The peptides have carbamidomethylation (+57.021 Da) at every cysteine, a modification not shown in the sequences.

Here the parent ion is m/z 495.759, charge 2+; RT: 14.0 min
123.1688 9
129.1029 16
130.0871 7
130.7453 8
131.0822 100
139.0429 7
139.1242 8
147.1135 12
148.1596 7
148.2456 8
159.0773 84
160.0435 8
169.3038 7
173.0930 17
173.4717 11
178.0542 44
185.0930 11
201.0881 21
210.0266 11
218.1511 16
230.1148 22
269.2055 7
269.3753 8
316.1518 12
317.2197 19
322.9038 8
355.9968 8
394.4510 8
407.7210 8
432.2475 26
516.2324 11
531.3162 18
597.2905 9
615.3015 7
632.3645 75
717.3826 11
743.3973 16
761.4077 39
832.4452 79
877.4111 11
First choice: SAAETVDVAK
ID confidence: very strong
Share of listed intensity explained: 72%; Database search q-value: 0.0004; Protein: Corrinoid/iron-sulfur protein small subunit (acsD, Q1PYX6); Protein positions: 113-122; Protein's organism: Kuenenia stuttgartiensis; Order not shown by the fragments: S1-A2
Matched peaks:
123.1688 9 ?
129.1029 16 y1-H2O
130.0871 7 y1-NH3
130.7453 8 ?
131.0822 100 a2
139.0429 7 ?
139.1242 8 ?
147.1135 12 y1
148.1596 7 ?
148.2456 8 ?
159.0773 84 b2
160.0435 8 ?
169.3038 7 ?
173.0930 17 internal AE-CO
173.4717 11 ?
178.0542 44 ?
185.0930 11 ?
201.0881 21 internal AE
210.0266 11 ?
218.1511 16 y2
230.1148 22 b3
269.2055 7 ?
269.3753 8 ?
316.1518 12 internal TVD
317.2197 19 y3
322.9038 8 ?
355.9968 8 ?
394.4510 8 ?
407.7210 8 y8-H2O++
432.2475 26 y4
516.2324 11 ?
531.3162 18 y5
597.2905 9 ?
615.3015 7 ?
632.3645 75 y6
717.3826 11 ?
743.3973 16 y7-H2O
761.4077 39 y7
832.4452 79 y8
877.4111 11 ?

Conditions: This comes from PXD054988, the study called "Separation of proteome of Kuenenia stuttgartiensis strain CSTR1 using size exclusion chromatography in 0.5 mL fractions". Taxonomy: Candidatus Kuenenia stuttgartensis. Enzyme: trypsin. MS instrument: Orbitrap Fusion | fragmentation: HCD.